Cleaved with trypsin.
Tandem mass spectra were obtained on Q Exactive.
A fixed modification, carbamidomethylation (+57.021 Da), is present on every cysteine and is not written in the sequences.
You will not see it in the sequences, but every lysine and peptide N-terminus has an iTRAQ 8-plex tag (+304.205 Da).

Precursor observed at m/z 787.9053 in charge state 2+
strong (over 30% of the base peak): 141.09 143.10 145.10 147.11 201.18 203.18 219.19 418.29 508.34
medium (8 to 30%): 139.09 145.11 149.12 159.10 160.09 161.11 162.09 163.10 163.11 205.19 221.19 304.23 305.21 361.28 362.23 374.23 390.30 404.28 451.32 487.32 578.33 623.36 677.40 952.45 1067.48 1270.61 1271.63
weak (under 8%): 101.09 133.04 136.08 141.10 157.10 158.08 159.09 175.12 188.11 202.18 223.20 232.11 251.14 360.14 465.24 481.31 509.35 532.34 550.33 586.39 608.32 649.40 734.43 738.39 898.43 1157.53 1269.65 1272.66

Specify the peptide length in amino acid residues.
8 amino acid residues.

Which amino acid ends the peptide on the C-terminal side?
K (lysine).

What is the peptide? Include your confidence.
ICVCDN[+0.9840]GK
Certainty: firm, 99%

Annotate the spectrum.
imm. C(cam): 133.04
whole tag: 305.21
a1: 390.30
b1: 418.29
y1: 451.32
y2: 508.34
a2: 550.33
b2: 578.33
y3: 623.36
a3: 649.40
b3: 677.40
y4: 738.39
y5: 898.43
b5: 952.45
b6: 1067.48
y7: 1157.53

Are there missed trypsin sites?
No site was missed.

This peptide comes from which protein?
Collagen alpha-1(I) chain (COL1A1, P02452), residues 60 to 67.